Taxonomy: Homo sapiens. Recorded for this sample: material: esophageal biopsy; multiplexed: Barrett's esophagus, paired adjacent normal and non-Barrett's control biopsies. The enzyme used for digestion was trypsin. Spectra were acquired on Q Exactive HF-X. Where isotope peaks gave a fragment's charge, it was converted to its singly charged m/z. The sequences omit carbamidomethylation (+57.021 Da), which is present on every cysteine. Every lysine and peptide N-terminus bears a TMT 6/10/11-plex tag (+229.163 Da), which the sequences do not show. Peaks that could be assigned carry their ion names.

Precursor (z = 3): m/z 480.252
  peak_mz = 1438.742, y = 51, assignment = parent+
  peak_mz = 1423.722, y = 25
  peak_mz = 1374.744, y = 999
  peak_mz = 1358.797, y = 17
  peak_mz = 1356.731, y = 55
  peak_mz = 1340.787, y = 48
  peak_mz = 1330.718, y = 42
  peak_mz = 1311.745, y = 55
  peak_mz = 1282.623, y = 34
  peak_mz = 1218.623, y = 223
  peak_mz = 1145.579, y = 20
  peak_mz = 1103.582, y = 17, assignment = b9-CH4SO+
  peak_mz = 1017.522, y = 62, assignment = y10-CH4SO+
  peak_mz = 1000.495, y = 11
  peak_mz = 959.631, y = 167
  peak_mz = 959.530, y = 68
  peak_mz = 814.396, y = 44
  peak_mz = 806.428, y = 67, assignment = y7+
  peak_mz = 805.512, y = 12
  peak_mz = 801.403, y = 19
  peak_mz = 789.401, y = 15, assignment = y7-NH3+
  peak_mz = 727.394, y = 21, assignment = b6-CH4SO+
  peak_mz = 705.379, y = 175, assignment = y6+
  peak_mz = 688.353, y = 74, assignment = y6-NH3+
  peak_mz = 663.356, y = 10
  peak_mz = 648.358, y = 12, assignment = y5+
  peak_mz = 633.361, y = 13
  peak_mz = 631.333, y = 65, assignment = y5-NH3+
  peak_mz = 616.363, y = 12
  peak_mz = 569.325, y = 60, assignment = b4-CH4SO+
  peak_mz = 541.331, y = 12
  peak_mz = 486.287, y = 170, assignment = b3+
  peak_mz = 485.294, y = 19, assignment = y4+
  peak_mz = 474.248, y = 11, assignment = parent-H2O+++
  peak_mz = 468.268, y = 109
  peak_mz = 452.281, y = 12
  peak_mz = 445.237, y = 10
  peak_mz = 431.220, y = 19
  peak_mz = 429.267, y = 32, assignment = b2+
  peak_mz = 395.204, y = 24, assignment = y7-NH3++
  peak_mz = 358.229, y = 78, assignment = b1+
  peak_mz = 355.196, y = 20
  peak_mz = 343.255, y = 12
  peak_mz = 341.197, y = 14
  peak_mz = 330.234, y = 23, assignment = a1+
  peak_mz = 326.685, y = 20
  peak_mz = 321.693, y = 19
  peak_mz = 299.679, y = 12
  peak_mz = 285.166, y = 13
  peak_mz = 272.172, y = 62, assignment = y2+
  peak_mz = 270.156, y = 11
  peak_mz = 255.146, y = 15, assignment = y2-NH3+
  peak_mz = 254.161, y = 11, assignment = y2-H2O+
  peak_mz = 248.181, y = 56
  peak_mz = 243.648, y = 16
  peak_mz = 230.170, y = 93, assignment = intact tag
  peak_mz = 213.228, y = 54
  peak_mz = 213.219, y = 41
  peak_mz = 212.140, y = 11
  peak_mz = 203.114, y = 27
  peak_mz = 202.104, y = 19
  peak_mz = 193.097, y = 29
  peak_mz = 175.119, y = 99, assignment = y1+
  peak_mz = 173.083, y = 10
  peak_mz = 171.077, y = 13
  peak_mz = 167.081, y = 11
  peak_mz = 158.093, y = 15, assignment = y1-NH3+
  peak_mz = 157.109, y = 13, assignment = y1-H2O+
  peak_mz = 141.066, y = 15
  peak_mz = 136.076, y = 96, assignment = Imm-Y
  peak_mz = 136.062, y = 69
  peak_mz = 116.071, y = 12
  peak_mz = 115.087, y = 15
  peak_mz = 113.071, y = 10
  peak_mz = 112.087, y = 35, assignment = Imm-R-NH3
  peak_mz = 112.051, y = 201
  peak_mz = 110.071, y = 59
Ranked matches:
1) QAGM(+15.99)TGYGRPR: 0.99
Mods: oxidation on M4
Chemical formula: C57[13C]4H100N19[15N]O18S
Intensity explained: 33%
Protein match: Transgelin (TAGLN, Q01995)
Location: 187-197
Residues whose order the peaks leave open: G8-R9